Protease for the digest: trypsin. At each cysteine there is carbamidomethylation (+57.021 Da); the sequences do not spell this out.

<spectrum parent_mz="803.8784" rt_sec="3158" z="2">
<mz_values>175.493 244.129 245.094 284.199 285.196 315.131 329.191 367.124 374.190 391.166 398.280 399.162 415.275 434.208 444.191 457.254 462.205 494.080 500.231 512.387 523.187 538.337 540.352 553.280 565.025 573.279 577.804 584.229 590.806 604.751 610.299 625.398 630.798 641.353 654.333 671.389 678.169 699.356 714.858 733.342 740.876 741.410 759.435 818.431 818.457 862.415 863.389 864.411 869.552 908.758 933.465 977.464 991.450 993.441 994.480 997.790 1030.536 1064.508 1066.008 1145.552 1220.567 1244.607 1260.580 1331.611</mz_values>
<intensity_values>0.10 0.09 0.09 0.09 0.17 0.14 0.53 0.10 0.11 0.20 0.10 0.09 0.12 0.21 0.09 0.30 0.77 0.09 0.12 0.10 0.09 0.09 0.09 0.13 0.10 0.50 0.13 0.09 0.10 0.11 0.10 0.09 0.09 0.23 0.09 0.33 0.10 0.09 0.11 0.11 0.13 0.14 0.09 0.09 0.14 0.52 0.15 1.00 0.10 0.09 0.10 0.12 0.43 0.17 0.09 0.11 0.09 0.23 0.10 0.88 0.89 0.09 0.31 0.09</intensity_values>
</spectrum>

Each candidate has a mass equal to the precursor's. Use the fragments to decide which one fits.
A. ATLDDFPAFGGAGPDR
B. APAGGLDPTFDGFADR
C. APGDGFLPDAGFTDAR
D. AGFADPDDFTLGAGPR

(D)
Match counts for b and y ions: 1 for A, 0 for B, 0 for C and 11 for D.

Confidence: confident, 99%
Assigned peaks:
ion	m/z
y11	1145.552
b5	462.205
y3	329.191
y11 2+	573.279
y7	671.389
y12	1260.580
y5	457.254
y8	818.457
y9	933.465
b5-H2O	444.191
y13	1331.611
y12 2+	630.798